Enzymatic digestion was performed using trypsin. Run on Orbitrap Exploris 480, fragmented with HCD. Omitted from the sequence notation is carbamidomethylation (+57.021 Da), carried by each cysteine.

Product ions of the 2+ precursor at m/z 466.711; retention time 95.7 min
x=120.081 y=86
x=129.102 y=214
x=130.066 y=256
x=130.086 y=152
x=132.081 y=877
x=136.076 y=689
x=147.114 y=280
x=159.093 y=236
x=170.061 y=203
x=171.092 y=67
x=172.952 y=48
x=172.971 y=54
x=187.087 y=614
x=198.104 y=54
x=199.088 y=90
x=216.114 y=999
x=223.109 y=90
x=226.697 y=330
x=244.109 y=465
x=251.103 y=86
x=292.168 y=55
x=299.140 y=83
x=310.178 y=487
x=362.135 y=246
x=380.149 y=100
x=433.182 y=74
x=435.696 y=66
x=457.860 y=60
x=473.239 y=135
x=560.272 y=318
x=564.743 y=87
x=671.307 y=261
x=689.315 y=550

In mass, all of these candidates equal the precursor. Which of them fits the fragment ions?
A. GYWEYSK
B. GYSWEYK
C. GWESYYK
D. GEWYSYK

C.

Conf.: 0.99
Ions assigned: 147.114: y1+, 310.178: y2+, 473.239: y3+, 560.272: y4+, 689.315: y5+, 244.109: b2+, 129.102: y1-H2O+, 130.086: y1-NH3+, 292.168: y2-H2O+, 671.307: y5-H2O+, 216.114: a2+, 223.109: SY-CO internal, 251.103: SY internal, 136.076: imm Y, 159.093: imm W